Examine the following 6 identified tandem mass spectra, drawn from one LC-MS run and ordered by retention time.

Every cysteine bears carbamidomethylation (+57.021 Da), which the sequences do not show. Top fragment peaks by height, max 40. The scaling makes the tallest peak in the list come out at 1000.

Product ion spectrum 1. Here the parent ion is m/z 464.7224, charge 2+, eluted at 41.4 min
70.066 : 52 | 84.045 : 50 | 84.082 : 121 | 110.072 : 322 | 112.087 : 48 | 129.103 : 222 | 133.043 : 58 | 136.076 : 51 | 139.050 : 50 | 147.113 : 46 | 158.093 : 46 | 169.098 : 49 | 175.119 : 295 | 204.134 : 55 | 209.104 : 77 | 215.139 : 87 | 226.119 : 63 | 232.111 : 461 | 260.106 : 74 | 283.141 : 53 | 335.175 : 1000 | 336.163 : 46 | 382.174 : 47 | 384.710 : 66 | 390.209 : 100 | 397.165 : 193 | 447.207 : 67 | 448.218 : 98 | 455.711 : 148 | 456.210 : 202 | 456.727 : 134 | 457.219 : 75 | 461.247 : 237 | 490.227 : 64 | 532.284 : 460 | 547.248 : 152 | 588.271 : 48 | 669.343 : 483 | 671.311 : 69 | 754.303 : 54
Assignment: CVHAASQR (prob. 90%)
Modifications: only the fixed ones | Share of listed intensity explained: 69%
Explained peaks:
* 175.12 = y1
* 390.21 = y3
* 461.25 = y4
* 532.28 = y5
* 669.34 = y6
* 335.18 = y6^2+
* 384.71 = y7^2+
* 260.11 = b2
* 397.17 = b3
* 158.09 = y1-17
* 133.04 = a1
* 232.11 = a2
* 456.21 = parent-17^2+
* 209.10 = int HA
* 84.05 = imm. Q-17
* 110.07 = imm. H
* 112.09 = imm. R-17

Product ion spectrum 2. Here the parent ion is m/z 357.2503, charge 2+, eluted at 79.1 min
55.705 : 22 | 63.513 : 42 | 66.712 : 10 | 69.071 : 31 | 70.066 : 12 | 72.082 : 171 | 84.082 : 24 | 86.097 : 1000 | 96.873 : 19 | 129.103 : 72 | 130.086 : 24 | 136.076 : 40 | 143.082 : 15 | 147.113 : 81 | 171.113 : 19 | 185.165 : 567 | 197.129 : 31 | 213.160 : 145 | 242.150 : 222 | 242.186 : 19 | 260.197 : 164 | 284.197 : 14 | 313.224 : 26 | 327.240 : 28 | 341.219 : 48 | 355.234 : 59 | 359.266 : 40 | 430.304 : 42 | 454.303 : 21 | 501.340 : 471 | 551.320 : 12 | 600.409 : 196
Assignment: IVAAVIK (prob. 99%)
Modifications: none | Share of listed intensity explained: 93%
Explained peaks:
* 147.11 = y1
* 260.20 = y2
* 359.27 = y3
* 430.30 = y4
* 501.34 = y5
* 600.41 = y6
* 213.16 = b2
* 284.20 = b3
* 355.23 = b4
* 454.30 = b5
* 129.10 = y1-18
* 130.09 = y1-17
* 242.19 = y2-18
* 185.17 = a2
* 327.24 = a4
* 143.08 = int AA
* 171.11 = int VA
* 242.15 = int VAA
* 341.22 = int VAAV
* 72.08 = imm. V
* 84.08 = imm. K-17
* 86.10 = imm. L/I

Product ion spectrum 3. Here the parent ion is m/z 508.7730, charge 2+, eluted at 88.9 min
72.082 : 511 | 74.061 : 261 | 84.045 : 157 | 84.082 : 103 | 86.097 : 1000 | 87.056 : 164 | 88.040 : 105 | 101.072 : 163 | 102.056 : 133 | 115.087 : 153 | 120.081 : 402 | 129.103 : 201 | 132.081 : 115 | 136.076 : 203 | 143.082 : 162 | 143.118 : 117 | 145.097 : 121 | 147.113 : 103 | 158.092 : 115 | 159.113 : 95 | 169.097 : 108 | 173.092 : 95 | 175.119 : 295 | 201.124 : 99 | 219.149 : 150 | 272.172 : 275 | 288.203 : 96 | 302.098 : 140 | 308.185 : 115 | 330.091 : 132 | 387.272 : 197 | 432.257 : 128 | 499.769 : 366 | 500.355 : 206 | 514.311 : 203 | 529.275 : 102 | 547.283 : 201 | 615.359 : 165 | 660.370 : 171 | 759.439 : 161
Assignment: QEVLDVASR (prob. 99%)
Modifications: none | Share of listed intensity explained: 46%
Explained peaks:
* 175.12 = y1
* 432.26 = y4
* 547.28 = y5
* 660.37 = y6
* 759.44 = y7
* 158.09 = y1-17
* 529.28 = y5-18
* 101.07 = a1
* 499.77 = parent-18^2+
* 72.08 = imm. V
* 84.05 = imm. E-18
* 86.10 = imm. L/I
* 88.04 = imm. D
* 102.06 = imm. E

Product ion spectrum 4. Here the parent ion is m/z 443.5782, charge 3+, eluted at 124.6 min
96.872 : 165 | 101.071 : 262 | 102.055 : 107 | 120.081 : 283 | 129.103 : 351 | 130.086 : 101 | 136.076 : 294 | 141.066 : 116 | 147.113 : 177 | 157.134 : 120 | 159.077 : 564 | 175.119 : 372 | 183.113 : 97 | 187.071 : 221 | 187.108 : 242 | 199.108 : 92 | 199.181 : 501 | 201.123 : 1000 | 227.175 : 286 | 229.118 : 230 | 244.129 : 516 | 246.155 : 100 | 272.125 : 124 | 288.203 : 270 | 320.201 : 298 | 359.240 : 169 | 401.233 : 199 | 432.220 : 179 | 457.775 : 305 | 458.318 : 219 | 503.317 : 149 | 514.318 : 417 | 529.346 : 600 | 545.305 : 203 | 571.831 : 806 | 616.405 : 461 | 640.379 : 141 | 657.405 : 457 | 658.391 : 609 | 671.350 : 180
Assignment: DADLIVREEIR (prob. 99%)
Modifications: none | Share of listed intensity explained: 27%
Explained peaks:
* 175.12 = y1
* 288.20 = y2
* 401.23 = y6^2+
* 457.78 = y7^2+
* 514.32 = y8^2+
* 571.83 = y9^2+
* 187.07 = b2
* 159.08 = a2
* 102.06 = imm. E

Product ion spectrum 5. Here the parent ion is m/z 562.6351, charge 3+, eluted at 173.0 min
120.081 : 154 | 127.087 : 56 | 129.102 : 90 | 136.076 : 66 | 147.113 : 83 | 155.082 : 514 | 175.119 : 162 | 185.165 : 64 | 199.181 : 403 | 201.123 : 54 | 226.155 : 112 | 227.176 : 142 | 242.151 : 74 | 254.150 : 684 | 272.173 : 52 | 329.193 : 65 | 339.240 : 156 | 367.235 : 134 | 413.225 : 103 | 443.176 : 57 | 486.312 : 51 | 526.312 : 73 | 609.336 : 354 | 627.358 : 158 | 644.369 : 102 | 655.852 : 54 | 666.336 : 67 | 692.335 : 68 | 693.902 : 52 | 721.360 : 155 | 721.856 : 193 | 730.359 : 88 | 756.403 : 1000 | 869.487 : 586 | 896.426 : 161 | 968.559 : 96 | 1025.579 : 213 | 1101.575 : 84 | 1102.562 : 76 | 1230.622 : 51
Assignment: ILQTETMIETLTHR (prob. 99%)
Modifications: none | Share of listed intensity explained: 48%
Explained peaks:
* 175.12 = y1
* 413.23 = y3
* 526.31 = y4
* 627.36 = y5
* 756.40 = y6
* 869.49 = y7
* 1101.58 = y9
* 1230.62 = y10
* 666.34 = y11^2+
* 730.36 = y12^2+
* 227.18 = b2
* 721.36 = y12-18^2+
* 721.86 = y12-17^2+
* 199.18 = a2
* 242.15 = int LQ

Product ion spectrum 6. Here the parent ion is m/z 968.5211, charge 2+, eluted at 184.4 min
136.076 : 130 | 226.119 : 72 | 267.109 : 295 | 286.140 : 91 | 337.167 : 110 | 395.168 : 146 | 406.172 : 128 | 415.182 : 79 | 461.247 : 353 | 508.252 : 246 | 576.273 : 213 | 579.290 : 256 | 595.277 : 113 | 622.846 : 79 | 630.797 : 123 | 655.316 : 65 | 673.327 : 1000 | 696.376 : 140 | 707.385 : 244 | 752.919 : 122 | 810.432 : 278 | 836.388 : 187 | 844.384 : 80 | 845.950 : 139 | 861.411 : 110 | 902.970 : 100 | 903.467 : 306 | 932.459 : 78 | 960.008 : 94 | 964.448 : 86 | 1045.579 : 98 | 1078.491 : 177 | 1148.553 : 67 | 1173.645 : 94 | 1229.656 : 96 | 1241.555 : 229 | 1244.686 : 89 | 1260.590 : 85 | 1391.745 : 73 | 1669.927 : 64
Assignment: HEGAIAKPQLQAFLDANL (prob. 99%)
Modifications: none | Share of listed intensity explained: 43%
Explained peaks:
* 1229.66 = y11
* 1669.93 = y16
* 267.11 = b2
* 395.17 = b4
* 508.25 = b5
* 579.29 = b6
* 707.39 = b7
* 1045.58 = b10
* 1173.65 = b11
* 1244.69 = b12
* 622.85 = b12^2+
* 1391.75 = b13
* 696.38 = b13^2+
* 752.92 = b14^2+
* 810.43 = b15^2+
* 845.95 = b16^2+
* 902.97 = b17^2+
* 415.18 = y4-17
* 960.01 = parent-17^2+
* 226.12 = int PQ

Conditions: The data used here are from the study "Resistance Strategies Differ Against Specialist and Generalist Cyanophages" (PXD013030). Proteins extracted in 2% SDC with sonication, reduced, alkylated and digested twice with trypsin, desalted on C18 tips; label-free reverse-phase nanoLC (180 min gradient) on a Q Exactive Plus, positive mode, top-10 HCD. The sample: organism: Synechococcus; treatment: cyanophage infection. Peptides were generated by digestion with trypsin. MS2 fragmentation method: HCD.